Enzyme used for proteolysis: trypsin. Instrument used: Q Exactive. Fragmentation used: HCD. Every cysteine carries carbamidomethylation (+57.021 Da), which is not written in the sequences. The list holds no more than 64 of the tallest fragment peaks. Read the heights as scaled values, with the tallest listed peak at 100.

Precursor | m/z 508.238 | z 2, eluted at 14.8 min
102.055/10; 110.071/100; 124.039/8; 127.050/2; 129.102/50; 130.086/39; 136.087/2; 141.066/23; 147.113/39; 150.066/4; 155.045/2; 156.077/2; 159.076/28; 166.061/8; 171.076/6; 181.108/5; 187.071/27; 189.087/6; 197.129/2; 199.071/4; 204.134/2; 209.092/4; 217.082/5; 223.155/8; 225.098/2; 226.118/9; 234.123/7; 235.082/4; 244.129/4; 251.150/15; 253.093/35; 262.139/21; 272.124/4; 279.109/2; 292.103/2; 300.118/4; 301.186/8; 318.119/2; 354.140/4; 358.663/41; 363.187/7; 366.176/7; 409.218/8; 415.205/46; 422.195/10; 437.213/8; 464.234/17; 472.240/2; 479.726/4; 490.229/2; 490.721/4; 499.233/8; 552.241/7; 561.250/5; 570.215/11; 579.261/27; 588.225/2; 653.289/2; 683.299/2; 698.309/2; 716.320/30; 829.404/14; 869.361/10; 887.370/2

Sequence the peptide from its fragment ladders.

Precursor neutral mass is 1014.461 Da (m/z 508.238, charge state 2+).

y ladder from the C-terminus, baseline water + proton = 19.018:
y1 147.113: +128.095 = K
y2 262.139: +115.026 = D
y3 363.187: +101.048 = T
y4 464.234: +101.047 = T
y5 579.261: +115.027 = D
y6 716.320: +137.059 = H
y7 829.404: +113.084 = L/I
Delta (MH+ - last y): 186.06 = maybe W, or A + D, or E + G; order not shown

b series | from N-terminus | start H+ (1.007):
b 187.071: +186.064 = maybe W, or A + D, or E + G; order not shown
b 437.213: +250.142 = maybe H + L/I; order not shown
b 552.241: +115.028 = D
b 653.289: +101.048 = T
b 869.361: +216.072 = maybe D + T, or E + S; order not shown
What is left from the last b ion to MH+ less water: 128.10 = K

The steps fix [186.064]LHDTTDK, where a mass stands for residues that they leave open. Mass does not tell L from I, so L stands for either.

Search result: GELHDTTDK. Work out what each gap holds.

GE accounts for the 186.064 gap (calc. 186.064).
Total: 1014.462 Da calculated, 1014.461 Da from the precursor.

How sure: secure
Fragment ions: 102.055 is immonium E, 110.071 is immonium H, 129.102 is y1-H2O, 130.086 is y1-NH3, 147.113 is y1, 159.076 is a2, 187.071 is b2, 189.087 is int DT-CO, 199.071 is int DT-H2O, 217.082 is int DT, 223.155 is int LH-CO, 225.098 is int HD-CO, 244.129 is y2-H2O, 251.150 is int LH, 253.093 is int HD, 262.139 is y2, 354.140 is int HDT, 358.663 is y6++, 363.187 is y3, 366.176 is int LHD, 409.218 is a4, 415.205 is y7++, 437.213 is b4, 464.234 is y4, 479.726 is y8++, 499.233 is precursor-H2O++, 552.241 is b5, 561.250 is y5-H2O, 579.261 is y5, 653.289 is b6, 698.309 is y6-H2O, 716.320 is y6, 829.404 is y7, 869.361 is b8